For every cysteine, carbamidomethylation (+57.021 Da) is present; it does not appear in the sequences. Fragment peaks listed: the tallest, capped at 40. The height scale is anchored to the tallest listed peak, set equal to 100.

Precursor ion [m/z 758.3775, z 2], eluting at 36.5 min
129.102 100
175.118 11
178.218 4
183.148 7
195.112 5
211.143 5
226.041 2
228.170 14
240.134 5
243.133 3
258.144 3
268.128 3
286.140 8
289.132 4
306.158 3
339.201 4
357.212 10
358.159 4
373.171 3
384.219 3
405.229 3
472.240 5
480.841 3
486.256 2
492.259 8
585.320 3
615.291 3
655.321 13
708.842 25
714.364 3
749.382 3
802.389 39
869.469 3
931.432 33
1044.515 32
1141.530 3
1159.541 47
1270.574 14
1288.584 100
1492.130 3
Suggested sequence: VKEDLEFYSVMR
Match probability: 99%
Molecular formula: C68H106N16O21S; Error: -2.3 ppm; Matched intensity: 73%; Cleavages seen: 11 of 11; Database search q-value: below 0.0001; Species: Flavobacterium johnsoniae; Precursor neutral mass: 1514.740 Da; Residues the ladder does not order: none
Interpreted peaks: 175.118 y1, 306.158 y2, 405.229 y3, 492.259 y4, 655.321 y5, 802.389 y6, 931.432 y7, 1044.515 y8, 1159.541 y9, 1288.584 y10, 708.842 y11++, 228.170 b2, 357.212 b3, 472.240 b4, 585.320 b5, 714.364 b6, 289.132 y2-NH3, 1141.530 y9-H2O, 1270.574 y10-H2O, 211.143 b2-NH3, 339.201 b3-H2O, 240.134 int KE-H2O, 243.133 int LE, 258.144 int KE, 358.159 int EDL, 373.171 int KED, 486.256 int KEDL

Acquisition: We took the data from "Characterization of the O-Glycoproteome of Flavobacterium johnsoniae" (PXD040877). Sample origin: Flavobacterium johnsoniae UW101. The sample: strain: UW101; extract: SDS-PAGE gel bands, trypsin digest. Cleaved with trypsin. The experiment used Orbitrap Fusion Lumos as its mass spectrometer.